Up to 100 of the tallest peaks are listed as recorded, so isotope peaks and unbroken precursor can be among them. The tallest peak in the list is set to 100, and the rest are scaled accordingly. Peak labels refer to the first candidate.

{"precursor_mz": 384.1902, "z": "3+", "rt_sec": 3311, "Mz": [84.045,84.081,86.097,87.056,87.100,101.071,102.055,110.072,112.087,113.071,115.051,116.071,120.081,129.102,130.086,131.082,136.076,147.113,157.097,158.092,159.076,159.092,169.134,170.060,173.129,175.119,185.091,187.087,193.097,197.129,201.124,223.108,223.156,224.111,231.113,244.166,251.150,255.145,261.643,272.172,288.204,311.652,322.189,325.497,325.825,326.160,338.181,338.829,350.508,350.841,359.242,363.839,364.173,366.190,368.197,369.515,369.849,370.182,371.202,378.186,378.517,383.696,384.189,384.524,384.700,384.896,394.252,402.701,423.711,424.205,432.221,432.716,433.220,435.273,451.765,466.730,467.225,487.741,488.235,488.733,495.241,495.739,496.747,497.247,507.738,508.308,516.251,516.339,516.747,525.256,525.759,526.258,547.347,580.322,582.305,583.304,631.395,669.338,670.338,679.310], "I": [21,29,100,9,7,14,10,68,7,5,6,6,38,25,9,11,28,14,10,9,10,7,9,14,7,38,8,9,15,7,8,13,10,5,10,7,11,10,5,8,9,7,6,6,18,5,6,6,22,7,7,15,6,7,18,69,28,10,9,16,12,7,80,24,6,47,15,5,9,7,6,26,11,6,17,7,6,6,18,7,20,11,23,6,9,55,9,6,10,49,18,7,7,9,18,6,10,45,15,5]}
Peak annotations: none made
Candidate peptides: no peptide assigned
Observed mass: 1149.549 Da

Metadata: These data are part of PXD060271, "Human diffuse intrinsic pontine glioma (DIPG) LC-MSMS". The biological material was derived from Homo sapiens. Digestion protease: trypsin. Tandem mass spectra were obtained on Q Exactive HF by means of HCD fragmentation.